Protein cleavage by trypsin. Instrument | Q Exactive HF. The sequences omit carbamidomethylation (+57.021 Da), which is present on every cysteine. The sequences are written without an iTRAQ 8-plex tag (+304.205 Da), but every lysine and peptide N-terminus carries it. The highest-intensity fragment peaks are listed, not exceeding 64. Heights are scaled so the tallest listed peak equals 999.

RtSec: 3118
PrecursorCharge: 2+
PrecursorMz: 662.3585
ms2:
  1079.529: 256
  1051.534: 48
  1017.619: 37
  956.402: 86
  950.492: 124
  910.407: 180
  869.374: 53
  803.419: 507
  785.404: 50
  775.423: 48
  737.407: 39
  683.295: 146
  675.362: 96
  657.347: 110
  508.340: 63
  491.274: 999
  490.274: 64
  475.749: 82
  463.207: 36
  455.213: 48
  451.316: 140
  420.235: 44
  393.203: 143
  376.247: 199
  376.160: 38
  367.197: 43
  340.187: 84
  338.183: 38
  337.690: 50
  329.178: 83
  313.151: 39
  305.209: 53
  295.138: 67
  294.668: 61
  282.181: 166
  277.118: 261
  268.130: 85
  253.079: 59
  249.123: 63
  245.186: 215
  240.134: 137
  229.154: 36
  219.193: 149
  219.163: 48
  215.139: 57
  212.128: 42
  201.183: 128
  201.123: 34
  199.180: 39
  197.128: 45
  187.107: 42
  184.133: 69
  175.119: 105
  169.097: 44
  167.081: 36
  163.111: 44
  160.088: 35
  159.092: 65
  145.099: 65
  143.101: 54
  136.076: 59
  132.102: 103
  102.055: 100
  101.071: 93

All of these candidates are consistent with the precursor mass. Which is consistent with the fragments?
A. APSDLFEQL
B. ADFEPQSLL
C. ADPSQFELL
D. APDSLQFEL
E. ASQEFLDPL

Final answer: C, ADPSQFELL.

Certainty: 99%
Peak assignments: 132.102 = y1+; 245.186 = y2+; 376.247 = b1+; 491.274 = b2+; 675.362 = b4+; 803.419 = b5+; 950.492 = b6+; 1079.529 = b7+; 657.347 = b4-H2O+; 785.404 = b5-H2O+; 775.423 = a5+; 1051.534 = a7+; 249.123 = internal-FE-CO; 277.118 = internal-FE; 295.138 = internal-PSQ-H2O; 313.151 = internal-PSQ; 101.071 = immonium Q; 102.055 = immonium E